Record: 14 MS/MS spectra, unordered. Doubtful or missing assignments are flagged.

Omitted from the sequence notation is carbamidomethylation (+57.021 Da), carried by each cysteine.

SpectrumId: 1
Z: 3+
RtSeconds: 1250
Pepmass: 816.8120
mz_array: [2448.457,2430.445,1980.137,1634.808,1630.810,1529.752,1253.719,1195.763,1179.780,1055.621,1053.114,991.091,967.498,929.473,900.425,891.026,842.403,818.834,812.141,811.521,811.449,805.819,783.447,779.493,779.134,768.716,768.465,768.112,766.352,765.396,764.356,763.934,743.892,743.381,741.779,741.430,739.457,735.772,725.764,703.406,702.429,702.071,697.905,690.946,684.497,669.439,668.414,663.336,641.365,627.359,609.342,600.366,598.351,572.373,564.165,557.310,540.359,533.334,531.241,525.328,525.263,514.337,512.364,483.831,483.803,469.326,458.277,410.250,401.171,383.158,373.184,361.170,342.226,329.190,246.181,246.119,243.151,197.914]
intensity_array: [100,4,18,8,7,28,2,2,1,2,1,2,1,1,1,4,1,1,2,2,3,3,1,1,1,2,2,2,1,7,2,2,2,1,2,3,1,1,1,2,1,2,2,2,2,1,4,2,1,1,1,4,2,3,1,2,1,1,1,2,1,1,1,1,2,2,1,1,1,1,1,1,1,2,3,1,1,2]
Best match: LLNKAQAEAEGKPAESKKPIVVK
Certainty: 0.90
Modifications: none
Observed mass: 2447.414 Da
Peak labels:
m/z 246.18: y(2)
m/z 469.33: b(4)
m/z 512.36: a(5)
m/z 514.34: y(9)++
m/z 540.36: b(5)
m/z 627.36: b(12)++
m/z 668.41: b(6)
m/z 690.95: y(13)++
m/z 739.46: b(7)
m/z 741.43: y(21)+++
m/z 891.03: y(17)++
m/z 1195.76: y(11)
m/z 1253.72: b(12)
m/z 1980.14: y(19)
m/z 2448.46: precursor

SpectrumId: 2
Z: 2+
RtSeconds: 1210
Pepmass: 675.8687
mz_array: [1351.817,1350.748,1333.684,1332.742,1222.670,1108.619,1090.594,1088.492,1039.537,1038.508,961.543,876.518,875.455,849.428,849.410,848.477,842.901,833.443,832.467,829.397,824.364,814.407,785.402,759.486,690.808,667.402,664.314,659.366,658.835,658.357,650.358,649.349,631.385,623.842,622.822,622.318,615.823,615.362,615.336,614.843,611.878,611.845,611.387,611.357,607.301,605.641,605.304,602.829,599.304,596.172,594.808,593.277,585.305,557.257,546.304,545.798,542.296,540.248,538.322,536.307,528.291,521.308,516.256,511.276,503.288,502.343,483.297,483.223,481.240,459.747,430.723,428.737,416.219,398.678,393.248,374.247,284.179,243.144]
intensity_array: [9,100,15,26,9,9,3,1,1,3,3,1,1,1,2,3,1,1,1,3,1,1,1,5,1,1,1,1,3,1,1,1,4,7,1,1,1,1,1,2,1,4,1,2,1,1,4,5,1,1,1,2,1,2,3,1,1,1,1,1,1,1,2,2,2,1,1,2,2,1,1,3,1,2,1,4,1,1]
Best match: ELFSDKEKLNK
Certainty: 0.90
Modifications: none
Observed mass: 1349.723 Da
Peak labels:
m/z 374.25: y(3)
m/z 502.34: y(4)
m/z 545.80: b(9)++
m/z 546.30: y(9)-NH3++
m/z 602.83: b(10)++
m/z 611.36: y(10)++
m/z 631.39: y(5)
m/z 759.49: y(6)
m/z 849.41: b(7)
m/z 961.54: y(8)
m/z 1090.59: b(9)
m/z 1108.62: y(9)
m/z 1350.75: precursor

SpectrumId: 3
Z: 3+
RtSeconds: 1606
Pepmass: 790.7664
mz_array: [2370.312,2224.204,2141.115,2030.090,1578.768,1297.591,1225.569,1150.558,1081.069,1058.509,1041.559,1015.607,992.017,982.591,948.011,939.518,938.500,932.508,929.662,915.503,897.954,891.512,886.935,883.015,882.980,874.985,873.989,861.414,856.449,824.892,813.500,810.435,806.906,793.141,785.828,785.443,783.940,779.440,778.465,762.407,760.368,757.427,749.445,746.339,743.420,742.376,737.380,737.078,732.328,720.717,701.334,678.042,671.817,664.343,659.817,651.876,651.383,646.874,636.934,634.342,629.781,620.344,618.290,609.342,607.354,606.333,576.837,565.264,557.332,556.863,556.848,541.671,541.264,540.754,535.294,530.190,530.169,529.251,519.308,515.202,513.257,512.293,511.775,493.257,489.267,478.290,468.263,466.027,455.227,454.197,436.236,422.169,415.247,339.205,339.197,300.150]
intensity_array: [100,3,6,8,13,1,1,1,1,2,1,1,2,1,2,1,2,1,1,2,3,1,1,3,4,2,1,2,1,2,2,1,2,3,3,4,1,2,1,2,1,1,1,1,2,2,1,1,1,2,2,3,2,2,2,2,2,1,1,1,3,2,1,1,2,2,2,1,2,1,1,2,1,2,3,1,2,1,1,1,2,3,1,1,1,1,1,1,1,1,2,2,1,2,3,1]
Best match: LVQHQPTQHPTSEELSIGKIK
Certainty: 0.90
Modifications: none
Observed mass: 2369.277 Da
Peak labels:
m/z 478.29: b(4)
m/z 535.29: b(9)++
m/z 606.33: b(5)
m/z 634.34: b(11)++
m/z 651.38: y(12)++
m/z 742.38: b(13)++
m/z 783.94: y(14)++
m/z 806.91: b(14)++
m/z 873.99: y(16)-H2O++
m/z 882.98: y(16)++
m/z 897.95: b(16)-H2O++
m/z 932.51: b(8)
m/z 938.50: y(17)-NH3++
m/z 992.02: b(18)++
m/z 2030.09: y(18)
m/z 2141.12: y(19)-NH3
m/z 2224.20: b(20)
m/z 2370.31: precursor

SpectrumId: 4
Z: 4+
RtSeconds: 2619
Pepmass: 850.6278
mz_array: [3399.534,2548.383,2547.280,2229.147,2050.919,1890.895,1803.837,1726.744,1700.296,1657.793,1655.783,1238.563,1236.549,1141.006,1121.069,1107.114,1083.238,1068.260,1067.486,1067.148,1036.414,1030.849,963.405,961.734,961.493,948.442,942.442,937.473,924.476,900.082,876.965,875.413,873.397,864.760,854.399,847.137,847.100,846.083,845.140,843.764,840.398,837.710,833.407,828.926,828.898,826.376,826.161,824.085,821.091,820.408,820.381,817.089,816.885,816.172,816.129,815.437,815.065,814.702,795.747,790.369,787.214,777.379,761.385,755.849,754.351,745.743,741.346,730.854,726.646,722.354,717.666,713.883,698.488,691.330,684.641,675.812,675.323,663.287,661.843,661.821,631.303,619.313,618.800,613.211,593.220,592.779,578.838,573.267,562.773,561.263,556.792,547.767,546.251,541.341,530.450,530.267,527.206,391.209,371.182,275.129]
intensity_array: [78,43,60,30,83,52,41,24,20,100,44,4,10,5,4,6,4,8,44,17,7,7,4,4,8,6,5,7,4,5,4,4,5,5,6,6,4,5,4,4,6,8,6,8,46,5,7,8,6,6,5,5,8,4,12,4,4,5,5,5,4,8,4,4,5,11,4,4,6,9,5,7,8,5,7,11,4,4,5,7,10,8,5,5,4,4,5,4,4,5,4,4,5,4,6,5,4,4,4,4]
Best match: TVDGDRFVACDICSFPVCRPCYEYERK
Certainty: 0.90
Modifications: only the fixed ones
Observed mass: 3398.482 Da
Peak labels:
m/z 561.26: b(10)++
m/z 675.32: b(12)++
m/z 820.38: y(12)-NH3++
m/z 828.90: y(12)++
m/z 961.49: b(9)
m/z 1067.15: y(25)+++
m/z 1067.49: y(25)+++ isotope
m/z 1236.55: b(11)
m/z 1726.74: b(15)-NH3
m/z 1803.84: y(13)
m/z 1890.90: y(14)
m/z 2050.92: y(15)
m/z 3399.53: precursor

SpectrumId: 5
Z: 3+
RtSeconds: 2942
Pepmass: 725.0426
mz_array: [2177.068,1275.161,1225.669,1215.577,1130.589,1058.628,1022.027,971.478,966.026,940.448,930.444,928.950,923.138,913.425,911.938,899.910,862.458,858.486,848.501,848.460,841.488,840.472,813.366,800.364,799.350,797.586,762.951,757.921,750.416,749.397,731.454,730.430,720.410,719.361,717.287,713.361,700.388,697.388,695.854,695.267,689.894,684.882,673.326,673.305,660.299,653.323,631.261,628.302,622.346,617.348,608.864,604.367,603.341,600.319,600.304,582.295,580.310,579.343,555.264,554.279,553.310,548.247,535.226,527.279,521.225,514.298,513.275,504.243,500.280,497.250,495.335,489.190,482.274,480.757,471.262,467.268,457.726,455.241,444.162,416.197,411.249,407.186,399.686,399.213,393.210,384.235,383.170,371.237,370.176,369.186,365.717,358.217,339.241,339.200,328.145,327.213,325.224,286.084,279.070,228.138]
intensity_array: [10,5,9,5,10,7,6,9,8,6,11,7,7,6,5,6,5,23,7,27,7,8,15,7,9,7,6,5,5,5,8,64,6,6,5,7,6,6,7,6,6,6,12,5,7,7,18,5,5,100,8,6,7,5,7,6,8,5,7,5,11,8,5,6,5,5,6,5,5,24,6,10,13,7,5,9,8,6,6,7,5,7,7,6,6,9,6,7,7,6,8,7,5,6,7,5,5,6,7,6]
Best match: ACAEQALSVLNGTQLGGQSIR
Certainty: 0.90
Modifications: only the fixed ones
Observed mass: 2172.106 Da
Peak labels:
m/z 228.14: int LGG
m/z 358.22: y(3)-NH3
m/z 365.72: y(7)++
m/z 471.26: y(9)-H2O++
m/z 600.30: y(6)-NH3
m/z 617.35: y(6)
m/z 622.35: y(12)++
m/z 631.26: b(6)
m/z 719.36: precursor-NH3+++
m/z 730.43: y(7)
m/z 813.37: b(8)-H2O
m/z 840.47: y(8)-H2O
m/z 858.49: y(8)
m/z 913.43: b(9)-NH3
m/z 930.44: b(9)
m/z 1130.59: y(11)
m/z 1225.67: y(12)-H2O

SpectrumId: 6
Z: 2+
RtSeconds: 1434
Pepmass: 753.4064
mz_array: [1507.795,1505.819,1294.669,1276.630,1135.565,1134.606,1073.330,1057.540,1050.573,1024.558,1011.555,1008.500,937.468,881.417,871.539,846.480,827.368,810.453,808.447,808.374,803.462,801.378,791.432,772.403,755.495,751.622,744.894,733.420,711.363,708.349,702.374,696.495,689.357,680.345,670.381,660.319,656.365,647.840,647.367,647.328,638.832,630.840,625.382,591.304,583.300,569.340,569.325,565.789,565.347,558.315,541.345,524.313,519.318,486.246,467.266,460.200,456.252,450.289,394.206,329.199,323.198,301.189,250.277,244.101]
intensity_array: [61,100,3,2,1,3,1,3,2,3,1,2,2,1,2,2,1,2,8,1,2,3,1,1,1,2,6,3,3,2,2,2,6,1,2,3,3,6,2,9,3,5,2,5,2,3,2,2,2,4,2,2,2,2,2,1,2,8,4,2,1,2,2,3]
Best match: LVENLEKDDFRK
Certainty: 0.90
Modifications: none
Observed mass: 1504.798 Da
Peak labels:
m/z 450.29: y(3)
m/z 456.25: b(4)
m/z 541.35: a(5)
m/z 569.33: b(5)
m/z 638.83: y(10)-NH3++
m/z 647.33: y(10)++
m/z 680.35: y(5)
m/z 744.89: precursor-NH3++
m/z 808.45: y(6)
m/z 937.47: y(7)
m/z 1050.57: y(8)
m/z 1276.63: y(10)-NH3
m/z 1505.82: precursor

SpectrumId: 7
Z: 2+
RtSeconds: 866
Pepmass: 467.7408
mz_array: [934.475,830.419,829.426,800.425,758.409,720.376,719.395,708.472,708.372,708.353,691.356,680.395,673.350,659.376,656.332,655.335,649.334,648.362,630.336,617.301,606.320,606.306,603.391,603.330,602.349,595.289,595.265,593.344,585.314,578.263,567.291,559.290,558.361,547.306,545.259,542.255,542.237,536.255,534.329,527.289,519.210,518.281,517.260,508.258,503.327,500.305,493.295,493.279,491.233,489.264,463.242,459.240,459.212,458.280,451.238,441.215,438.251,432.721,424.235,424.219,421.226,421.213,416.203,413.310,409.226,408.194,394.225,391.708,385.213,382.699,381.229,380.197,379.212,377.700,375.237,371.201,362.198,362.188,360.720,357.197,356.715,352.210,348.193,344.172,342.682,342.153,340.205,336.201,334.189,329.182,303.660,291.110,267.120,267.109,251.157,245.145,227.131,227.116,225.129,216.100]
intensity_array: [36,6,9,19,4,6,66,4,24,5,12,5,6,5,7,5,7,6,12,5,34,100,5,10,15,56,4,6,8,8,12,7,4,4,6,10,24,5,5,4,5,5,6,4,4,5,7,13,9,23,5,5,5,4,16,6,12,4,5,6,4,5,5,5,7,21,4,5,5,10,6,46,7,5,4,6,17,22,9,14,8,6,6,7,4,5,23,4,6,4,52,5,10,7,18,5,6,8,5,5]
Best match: SQLHELHA
Certainty: 0.98
Modifications: none
Observed mass: 933.467 Da
Peak labels:
m/z 216.10: b(2)
m/z 227.12: y(2)
m/z 303.66: y(5)++
m/z 329.18: b(3)
m/z 340.21: y(3)
m/z 362.19: int LHE-H2O
m/z 379.21: int QLH
m/z 380.20: int LHE
m/z 424.24: y(7)++
m/z 451.24: y(4)-H2O
m/z 493.28: int LHEL
m/z 508.26: int QLHE
m/z 517.26: int HELH
m/z 567.29: a(5)
m/z 578.26: b(5)-NH3
m/z 595.29: b(5)
m/z 606.31: y(5)
m/z 691.36: b(6)-NH3
m/z 708.37: b(6)
m/z 719.40: y(6)
m/z 829.43: y(7)-H2O
m/z 830.42: y(7)-NH3

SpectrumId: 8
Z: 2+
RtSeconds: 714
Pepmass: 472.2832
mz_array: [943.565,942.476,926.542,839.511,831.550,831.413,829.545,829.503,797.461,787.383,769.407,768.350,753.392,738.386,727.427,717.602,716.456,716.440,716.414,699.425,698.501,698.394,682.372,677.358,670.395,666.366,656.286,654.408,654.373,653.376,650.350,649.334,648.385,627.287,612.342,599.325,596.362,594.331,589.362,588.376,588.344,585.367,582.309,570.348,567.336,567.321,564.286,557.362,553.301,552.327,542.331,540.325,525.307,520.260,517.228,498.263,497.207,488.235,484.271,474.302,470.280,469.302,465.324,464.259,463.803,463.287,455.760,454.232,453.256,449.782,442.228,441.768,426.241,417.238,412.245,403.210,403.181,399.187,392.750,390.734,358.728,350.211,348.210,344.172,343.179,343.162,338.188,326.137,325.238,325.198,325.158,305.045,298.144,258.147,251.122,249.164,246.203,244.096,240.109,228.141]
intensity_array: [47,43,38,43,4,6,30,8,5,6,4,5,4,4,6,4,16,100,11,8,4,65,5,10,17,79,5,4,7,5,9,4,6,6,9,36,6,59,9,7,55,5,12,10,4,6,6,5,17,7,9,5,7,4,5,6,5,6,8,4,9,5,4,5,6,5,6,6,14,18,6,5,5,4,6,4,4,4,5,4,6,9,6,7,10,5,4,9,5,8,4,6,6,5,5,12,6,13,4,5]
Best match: NLKNEVVK
Certainty: 0.99
Modifications: none
Observed mass: 942.552 Da
Peak labels:
m/z 228.14: b(2)
m/z 350.21: y(6)-NH3++
m/z 358.73: y(6)++
m/z 453.26: b(4)-NH3
m/z 463.29: precursor-H2O++
m/z 470.28: b(4)
m/z 474.30: y(4)
m/z 588.34: y(5)
m/z 599.33: b(5)
m/z 670.40: a(6)
m/z 698.39: b(6)
m/z 716.44: y(6)
m/z 797.46: b(7)
m/z 943.57: precursor

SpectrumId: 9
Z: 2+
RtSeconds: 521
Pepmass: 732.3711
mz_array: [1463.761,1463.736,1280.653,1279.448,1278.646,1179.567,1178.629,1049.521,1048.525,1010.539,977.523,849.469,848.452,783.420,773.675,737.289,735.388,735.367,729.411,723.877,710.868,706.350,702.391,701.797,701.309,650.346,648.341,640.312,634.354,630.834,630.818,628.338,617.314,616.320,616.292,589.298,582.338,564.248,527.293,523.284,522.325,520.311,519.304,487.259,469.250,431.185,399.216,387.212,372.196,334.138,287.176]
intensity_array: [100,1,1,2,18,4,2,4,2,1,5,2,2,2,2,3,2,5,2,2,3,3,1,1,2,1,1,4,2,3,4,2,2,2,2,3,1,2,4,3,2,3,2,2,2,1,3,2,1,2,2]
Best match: GKTEAELSESEKR
Certainty: 0.90
Modifications: none
Observed mass: 1462.728 Da
Peak labels:
m/z 287.18: b(3)
m/z 469.25: b(5)-H2O
m/z 487.26: b(5)
m/z 519.30: y(4)
m/z 589.30: y(10)++
m/z 616.29: b(6)
m/z 630.82: y(11)-H2O++
m/z 648.34: y(5)
m/z 723.88: precursor-NH3++
m/z 735.37: y(6)
m/z 848.45: y(7)
m/z 1048.53: y(9)
m/z 1278.65: y(11)

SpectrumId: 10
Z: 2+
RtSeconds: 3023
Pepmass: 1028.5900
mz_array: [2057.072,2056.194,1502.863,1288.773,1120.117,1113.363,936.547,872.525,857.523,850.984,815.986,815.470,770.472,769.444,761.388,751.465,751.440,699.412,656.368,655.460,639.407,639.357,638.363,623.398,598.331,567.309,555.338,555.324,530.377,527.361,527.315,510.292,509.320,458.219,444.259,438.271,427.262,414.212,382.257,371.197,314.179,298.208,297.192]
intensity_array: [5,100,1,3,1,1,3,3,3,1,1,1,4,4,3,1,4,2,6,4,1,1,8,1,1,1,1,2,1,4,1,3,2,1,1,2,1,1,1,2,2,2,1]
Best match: AIELQTLPYGLSDKPAVLK
Certainty: 0.90
Modifications: none
Observed mass: 2055.165 Da
Peak labels:
m/z 314.18: b(3)
m/z 371.20: int ELQ
m/z 427.26: b(4)
m/z 527.36: y(5)
m/z 555.32: b(5)
m/z 638.36: b(6)-H2O
m/z 655.46: y(6)
m/z 656.37: b(6)
m/z 751.44: y(14)++
m/z 769.44: b(7)
m/z 770.47: y(7)
m/z 815.47: y(15)++
m/z 857.52: y(8)
m/z 936.55: y(17)++
m/z 2056.19: precursor

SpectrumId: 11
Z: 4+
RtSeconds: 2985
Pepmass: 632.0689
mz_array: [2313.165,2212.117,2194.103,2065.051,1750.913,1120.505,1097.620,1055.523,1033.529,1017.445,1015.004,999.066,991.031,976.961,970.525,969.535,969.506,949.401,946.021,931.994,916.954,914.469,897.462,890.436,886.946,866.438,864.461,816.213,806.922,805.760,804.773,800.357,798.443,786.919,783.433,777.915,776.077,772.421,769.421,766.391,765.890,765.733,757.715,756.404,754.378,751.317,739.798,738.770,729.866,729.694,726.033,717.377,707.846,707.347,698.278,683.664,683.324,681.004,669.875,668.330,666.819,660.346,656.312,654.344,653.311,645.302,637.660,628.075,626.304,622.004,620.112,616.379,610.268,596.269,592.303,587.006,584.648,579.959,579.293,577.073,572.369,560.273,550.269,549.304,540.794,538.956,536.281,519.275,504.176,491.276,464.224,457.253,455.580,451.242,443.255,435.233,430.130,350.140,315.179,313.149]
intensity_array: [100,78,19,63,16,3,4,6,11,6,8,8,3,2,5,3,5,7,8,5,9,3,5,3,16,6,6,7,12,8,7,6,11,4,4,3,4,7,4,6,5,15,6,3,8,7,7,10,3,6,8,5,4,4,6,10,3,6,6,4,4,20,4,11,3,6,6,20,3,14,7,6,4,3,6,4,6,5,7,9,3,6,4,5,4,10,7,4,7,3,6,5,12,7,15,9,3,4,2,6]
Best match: (+42.01)-AVTFSDLHTEEGVKSVEEHLAGK
Certainty: 0.90
Modifications: acetylation on the N-terminus
Observed mass: 2524.246 Da
Peak labels:
m/z 350.14: int FSD
m/z 540.79: y(10)-NH3++
m/z 549.30: y(10)++
m/z 645.30: b(6)-H2O
m/z 656.31: b(12)-H2O++
m/z 756.40: y(14)++
m/z 766.39: y(7)-NH3
m/z 806.92: y(15)++
m/z 864.46: y(8)-H2O
m/z 866.44: y(16)-H2O++
m/z 931.99: y(17)++
m/z 969.51: y(9)
m/z 1097.62: y(10)
m/z 2065.05: y(19)
m/z 2194.10: y(20)-H2O
m/z 2212.12: y(20)
m/z 2313.17: y(21)

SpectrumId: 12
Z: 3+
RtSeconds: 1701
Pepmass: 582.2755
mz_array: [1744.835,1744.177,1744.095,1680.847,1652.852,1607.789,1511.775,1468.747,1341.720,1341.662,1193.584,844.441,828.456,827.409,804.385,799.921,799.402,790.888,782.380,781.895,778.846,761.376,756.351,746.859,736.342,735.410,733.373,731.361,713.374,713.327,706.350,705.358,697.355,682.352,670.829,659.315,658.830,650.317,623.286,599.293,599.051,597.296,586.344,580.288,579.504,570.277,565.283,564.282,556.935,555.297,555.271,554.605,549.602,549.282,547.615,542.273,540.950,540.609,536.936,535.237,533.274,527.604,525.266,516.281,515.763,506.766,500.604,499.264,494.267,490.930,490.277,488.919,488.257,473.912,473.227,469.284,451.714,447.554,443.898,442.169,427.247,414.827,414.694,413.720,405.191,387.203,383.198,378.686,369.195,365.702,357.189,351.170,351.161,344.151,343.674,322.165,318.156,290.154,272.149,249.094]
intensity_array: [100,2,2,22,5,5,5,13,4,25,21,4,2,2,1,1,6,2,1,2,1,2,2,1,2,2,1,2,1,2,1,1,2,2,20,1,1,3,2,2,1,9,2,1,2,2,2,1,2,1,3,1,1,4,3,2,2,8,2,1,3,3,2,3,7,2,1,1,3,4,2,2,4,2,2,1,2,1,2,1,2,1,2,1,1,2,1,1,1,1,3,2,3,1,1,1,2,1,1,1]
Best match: M(+15.99)EKFYWAPTREDR
Certainty: 0.99
Modifications: oxidation on M1
Observed mass: 1743.805 Da
Peak labels:
m/z 249.09: a(2)
m/z 378.69: y(6)-NH3++
m/z 387.20: y(6)++
m/z 413.72: y(7)-H2O++
m/z 447.55: y(10)+++
m/z 488.26: b(4)-CH4SO
m/z 515.76: y(8)++
m/z 597.30: y(9)++
m/z 659.32: y(5)-NH3
m/z 670.83: y(10)++
m/z 790.89: y(12)-NH3++
m/z 799.40: y(12)++
m/z 827.41: y(7)-NH3
m/z 844.44: y(7)
m/z 1193.58: y(9)
m/z 1468.75: y(11)
m/z 1744.84: precursor

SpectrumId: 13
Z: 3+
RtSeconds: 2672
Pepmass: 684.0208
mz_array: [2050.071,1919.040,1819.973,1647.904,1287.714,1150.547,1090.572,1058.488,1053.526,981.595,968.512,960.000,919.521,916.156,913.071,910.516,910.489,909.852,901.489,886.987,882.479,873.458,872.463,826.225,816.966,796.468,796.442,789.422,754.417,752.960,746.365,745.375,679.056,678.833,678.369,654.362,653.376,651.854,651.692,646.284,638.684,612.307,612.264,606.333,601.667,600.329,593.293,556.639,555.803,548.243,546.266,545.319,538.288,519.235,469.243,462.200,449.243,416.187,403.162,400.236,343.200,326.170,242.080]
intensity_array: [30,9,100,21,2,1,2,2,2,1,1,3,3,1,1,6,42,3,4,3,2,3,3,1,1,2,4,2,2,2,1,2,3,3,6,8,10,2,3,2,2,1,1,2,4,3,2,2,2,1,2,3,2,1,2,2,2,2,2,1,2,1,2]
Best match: MVGDGSVVPVEKAGETFISK
Certainty: 0.60
Observed mass: 2049.041 Da
Peak labels:
m/z 326.17: int PVE
m/z 343.20: int GSVV
m/z 403.16: b(4)
m/z 449.24: int TFIS
m/z 646.28: b(7)
m/z 873.46: y(17)-NH3++
m/z 901.49: y(18)-H2O++
m/z 910.49: y(18)++
m/z 960.00: y(19)++
m/z 1287.71: y(12)-H2O
m/z 1647.90: y(16)
m/z 1819.97: y(18)
m/z 1919.04: y(19)
m/z 2050.07: precursor

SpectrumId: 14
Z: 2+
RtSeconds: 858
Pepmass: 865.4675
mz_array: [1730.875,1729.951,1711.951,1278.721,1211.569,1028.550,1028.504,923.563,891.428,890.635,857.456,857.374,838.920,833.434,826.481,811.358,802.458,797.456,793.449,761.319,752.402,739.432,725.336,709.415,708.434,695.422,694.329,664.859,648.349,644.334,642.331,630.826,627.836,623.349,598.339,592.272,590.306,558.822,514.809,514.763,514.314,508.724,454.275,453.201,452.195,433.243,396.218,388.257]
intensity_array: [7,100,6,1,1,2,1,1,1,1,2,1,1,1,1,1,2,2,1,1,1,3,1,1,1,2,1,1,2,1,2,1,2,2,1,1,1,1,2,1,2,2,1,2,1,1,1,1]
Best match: HDAQPKVDAPVEKPAK
Certainty: 0.60
Observed mass: 1728.920 Da
Peak labels:
m/z 452.20: b(4)
m/z 739.43: y(14)++
m/z 891.43: b(8)
m/z 1278.72: y(12)

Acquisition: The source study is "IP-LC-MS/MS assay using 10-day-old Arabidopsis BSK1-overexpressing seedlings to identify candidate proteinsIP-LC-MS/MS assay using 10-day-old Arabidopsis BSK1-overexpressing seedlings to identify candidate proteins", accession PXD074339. The sample is from Arabidopsis thaliana. The sample: material: seedlings; time: 10 days; extract: anti-GFP immunoprecipitation. Protease: trypsin. Instrument: timsTOF Pro, CID.